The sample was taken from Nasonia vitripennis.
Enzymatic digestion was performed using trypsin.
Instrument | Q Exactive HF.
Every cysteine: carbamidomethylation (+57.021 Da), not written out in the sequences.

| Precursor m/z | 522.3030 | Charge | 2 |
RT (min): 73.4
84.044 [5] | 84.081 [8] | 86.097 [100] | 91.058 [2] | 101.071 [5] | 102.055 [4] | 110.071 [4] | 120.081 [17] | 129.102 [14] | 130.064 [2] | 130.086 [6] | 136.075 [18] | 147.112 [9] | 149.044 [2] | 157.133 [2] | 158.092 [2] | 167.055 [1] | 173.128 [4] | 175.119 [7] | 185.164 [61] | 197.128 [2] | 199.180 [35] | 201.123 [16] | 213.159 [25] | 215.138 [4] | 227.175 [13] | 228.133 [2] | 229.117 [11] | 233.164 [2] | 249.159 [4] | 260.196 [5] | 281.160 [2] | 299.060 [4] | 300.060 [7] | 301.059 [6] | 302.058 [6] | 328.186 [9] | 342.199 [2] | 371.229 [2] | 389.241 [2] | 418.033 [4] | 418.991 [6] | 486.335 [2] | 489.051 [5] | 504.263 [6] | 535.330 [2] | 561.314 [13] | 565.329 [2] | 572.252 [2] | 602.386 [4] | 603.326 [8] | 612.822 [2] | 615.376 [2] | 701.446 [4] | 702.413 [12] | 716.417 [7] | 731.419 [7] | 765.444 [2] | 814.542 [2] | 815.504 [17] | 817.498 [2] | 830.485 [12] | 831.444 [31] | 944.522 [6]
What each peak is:
147.112 → y_1 +K
260.196 → y_2 +L
389.241 → y_3 +E
504.263 → y_4 +D
716.417 → y_6 +IV
831.444 → y_7 +D
944.522 → y_8 +L
213.159 → b_2 +VL
328.186 → b_3 +D
129.102 → y_1-H2O
130.086 → y_1-NH3
371.229 → y_3-H2O
185.164 → a_2
201.123 → LD-CO internal
229.117 → LD internal
342.199 → LDI internal
84.044 → imm(E-H2O)
84.081 → imm(K-NH3)
86.097 → imm(L/I)
102.055 → imm(E)
Peptide matches:
- VLDIVDELK (99%)
Elemental formula: C47H82N10O16; Intensity explained: 56%; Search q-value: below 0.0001; Measured neutral mass: 1042.591 Da; Residues whose order the peaks leave open: I4-V5